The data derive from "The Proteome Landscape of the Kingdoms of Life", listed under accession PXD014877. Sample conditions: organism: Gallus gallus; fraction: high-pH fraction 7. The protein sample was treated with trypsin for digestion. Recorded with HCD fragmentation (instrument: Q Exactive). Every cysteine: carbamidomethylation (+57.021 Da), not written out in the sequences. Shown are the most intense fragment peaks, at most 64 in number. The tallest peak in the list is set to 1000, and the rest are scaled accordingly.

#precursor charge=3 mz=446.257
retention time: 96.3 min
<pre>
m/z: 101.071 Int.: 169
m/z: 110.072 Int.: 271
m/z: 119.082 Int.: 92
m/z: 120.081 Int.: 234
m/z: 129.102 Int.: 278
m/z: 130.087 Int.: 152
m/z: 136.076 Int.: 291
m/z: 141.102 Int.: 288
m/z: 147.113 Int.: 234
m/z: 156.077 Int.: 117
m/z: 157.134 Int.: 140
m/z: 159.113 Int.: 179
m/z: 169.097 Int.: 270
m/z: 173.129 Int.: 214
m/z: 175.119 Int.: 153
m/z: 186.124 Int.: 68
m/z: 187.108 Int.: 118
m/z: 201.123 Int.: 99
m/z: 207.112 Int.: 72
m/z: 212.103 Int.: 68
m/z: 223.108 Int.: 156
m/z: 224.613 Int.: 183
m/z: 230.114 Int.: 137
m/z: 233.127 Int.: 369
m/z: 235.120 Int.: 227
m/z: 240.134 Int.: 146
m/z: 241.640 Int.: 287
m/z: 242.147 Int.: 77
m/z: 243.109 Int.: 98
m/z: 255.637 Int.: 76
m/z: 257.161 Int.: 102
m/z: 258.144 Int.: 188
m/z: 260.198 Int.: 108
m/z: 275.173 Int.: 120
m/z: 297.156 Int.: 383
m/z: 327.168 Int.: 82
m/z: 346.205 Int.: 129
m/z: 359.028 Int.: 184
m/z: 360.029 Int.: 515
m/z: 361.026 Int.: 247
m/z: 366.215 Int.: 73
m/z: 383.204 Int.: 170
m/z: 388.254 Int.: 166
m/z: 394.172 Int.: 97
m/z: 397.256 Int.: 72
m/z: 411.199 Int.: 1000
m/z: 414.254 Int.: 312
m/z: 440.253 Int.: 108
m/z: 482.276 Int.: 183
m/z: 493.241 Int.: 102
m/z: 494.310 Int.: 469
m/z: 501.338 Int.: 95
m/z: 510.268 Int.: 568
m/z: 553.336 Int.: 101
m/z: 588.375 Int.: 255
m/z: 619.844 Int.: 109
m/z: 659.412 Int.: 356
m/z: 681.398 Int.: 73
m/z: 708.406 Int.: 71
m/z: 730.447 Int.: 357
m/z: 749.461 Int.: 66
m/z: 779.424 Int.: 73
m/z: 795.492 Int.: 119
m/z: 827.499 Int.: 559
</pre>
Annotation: y4 (494.31), y1-H2O (129.10), imm H (110.07), y1 (147.11), imm Q (101.07), y1-NH3 (130.09), b2 (230.11), y2 (260.20), p-H2O(3+) (440.25), y3 (397.26), b2-H2O (212.10), y7 (749.46)
Proposed peptide: TQASVTAAIPHLK
Match probability: 90%
Explained intensity: 17%; Bonds covered: 6 of 12; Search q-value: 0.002; From protein: Cyclin-dependent kinase 12 (CDK12, E1BUG0); Location: 611-623; Taxon: Gallus gallus
Probably co-isolated: PAQNVPAASLLQK (3+, m/z 446.26): b2 (169.10), y2 (275.17), b3 (297.16), y3 (388.25), b4 (411.20), y4 (501.34), b5 (510.27), y5 (588.38), y6 (659.41), y7 (730.45), y8 (827.50)